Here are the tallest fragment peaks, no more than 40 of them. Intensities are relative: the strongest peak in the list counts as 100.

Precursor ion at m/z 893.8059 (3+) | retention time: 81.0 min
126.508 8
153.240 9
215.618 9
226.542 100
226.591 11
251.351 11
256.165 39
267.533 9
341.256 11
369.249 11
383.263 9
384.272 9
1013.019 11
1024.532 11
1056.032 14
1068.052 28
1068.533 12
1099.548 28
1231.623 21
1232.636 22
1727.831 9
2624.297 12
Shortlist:
1) VGVLISSGM[+15.9949]GGFLTLSEQNEVLREK (tentative, 60%)
Neutral mass: 2678.396 Da
Assignments: 256.17 -> b3, 1099.55 -> y20++, 1232.64 -> y10 isotope, 1231.62 -> y10, 1056.03 -> y19++, 369.25 -> b4, 341.26 -> a4, 383.26 -> int(GVLI)

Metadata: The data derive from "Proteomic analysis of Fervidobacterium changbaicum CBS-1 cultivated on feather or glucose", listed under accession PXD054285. Organism: Fervidobacterium changbaicum. Recorded for this sample: strain: CBS-1; genome: CP026721. Peptides were generated by digestion with trypsin. Acquisition instrument: Orbitrap Exploris 480.